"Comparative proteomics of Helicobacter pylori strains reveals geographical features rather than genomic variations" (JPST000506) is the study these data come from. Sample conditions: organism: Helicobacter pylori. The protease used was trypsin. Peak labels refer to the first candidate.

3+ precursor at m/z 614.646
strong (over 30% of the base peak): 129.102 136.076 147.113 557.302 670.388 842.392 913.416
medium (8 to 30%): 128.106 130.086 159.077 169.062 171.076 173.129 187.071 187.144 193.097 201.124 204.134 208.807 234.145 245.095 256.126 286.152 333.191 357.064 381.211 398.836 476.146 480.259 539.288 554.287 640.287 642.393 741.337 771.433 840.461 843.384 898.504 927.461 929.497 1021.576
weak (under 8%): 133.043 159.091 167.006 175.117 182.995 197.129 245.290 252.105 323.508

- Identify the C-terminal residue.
  Lysine, written K.

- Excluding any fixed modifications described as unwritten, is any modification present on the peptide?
  Affirmative: carbamidomethylation on C13.

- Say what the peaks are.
  147.11 y1, 333.19 y2, 480.26 y3, 640.29 y4, 741.34 y5, 842.39 y6, 913.42 y7, 286.15 b2, 557.30 b5, 670.39 b6, 771.43 b7, 929.50 b9, 129.10 y1-H2O, 130.09 y1-NH3, 539.29 b5-H2O, 840.46 b8-H2O, 642.39 a6, 159.08 SA internal, 133.04 imm. C(cam), 159.09 imm. W

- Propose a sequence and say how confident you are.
  ERGITITSAATTC[Carbamidomethyl]FWK
Probability: 0.99

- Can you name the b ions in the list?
  b2, b5, b6, b7 and b9.

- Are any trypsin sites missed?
  1, located after R2.

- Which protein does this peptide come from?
  Elongation factor G (fusA, P56002, Helicobacter pylori), residues 58 to 73.